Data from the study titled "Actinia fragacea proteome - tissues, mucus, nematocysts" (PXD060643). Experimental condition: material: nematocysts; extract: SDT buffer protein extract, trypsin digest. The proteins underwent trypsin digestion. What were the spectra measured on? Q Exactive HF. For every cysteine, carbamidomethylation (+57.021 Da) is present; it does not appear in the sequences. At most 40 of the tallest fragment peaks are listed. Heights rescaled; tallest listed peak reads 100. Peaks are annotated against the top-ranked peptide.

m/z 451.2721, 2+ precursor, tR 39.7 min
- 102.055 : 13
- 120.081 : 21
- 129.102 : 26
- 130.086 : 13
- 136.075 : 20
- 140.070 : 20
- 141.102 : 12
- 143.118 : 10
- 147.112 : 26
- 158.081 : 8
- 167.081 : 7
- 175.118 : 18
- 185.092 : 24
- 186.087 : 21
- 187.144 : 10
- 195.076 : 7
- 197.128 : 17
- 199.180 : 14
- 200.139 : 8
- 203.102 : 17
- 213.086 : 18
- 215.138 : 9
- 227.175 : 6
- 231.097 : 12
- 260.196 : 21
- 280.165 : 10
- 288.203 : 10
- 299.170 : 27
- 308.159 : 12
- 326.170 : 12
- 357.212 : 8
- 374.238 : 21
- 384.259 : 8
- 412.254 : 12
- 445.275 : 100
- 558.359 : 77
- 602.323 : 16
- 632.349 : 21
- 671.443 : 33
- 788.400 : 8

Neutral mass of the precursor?
900.530 Da, the result of (m/z minus 1.00728) times 2.

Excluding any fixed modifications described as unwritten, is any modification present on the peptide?
No modifications to list.

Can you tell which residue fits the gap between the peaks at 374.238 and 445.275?
It works out to 71.037, which fits alanine (A) (residue mass 71.037).

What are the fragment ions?
147.112,y1 +K
260.196,y2 +I
374.238,y3 +N
445.275,y4 +A
558.359,y5 +L
671.443,y6 +L
231.097,b2 +ET
129.102,y1-H2O
130.086,y1-NH3
357.212,y3-NH3
213.086,b2-H2O
326.170,b3-H2O
102.055,a1
203.102,a2
186.087,AN internal
187.144,TL-CO internal
197.128,TL-H2O internal
199.180,LL-CO internal
215.138,TL internal
227.175,LL internal
299.170,LAN internal
412.254,LLAN internal

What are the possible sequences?
* ETLLANIK, probability 99%

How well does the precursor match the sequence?
Since the calculated m/z is 451.2713, the error works out to +1.8 ppm.

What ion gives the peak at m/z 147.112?
mz=147.112; ion=y1; description=the last residue (K), charge 1+

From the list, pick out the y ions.
y1, y2, y3, y4, y5 and y6.